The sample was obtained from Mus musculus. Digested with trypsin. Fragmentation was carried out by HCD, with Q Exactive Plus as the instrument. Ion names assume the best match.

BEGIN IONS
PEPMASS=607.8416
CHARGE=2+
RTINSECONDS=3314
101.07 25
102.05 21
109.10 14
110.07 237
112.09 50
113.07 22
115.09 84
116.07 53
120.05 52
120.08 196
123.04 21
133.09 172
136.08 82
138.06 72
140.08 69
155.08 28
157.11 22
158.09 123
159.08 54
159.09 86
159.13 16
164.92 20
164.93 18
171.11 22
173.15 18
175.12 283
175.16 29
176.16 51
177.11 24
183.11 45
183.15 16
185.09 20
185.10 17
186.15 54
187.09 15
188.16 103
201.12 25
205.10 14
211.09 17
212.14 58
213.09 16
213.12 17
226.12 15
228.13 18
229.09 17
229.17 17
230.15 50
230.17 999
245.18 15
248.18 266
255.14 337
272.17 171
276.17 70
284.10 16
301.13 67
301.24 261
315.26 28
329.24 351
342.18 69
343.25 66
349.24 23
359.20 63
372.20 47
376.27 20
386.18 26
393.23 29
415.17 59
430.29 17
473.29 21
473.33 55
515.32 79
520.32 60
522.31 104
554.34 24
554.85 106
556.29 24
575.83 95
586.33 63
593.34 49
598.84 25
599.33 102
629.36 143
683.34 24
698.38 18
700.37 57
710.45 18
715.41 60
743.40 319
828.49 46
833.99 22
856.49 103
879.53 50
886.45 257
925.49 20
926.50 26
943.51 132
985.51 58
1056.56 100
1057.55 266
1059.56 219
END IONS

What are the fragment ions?
175.12 y1 +R, 272.17 y2 +P, 359.20 y3 +S, 586.33 y5 +NL, 700.37 y6 +N, 886.45 y7 +W, 329.24 b1 +(tmt)-V, 515.32 b2 +W, 629.36 b3 +N, 743.40 b4 +N, 856.49 b5 +L, 943.51 b6 +S, 157.11 y1-H2O, 158.09 y1-NH3, 255.14 y2-NH3, 342.18 y3-NH3, 228.13 y4-NH3²⁺, 683.34 y6-NH3, 926.50 b6-NH3, 301.24 a1, 715.41 a4, 828.49 a5, 598.84 precursor-H2O²⁺, 599.33 precursor-NH3²⁺, 415.17 int. WNN, 112.09 imm R-NH3, 159.09 imm W, 230.17 tag ion

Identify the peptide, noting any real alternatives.
(tmt)-VWNNLSPR [high, 99%]

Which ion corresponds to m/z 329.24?
For m/z 329.24, the assignment is b1: the first residue (V), charge 1+.

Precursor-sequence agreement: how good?
-6.9 ppm, based on a calculated m/z of 607.8458.

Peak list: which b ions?
b1, b2, b3, b4, b5 and b6.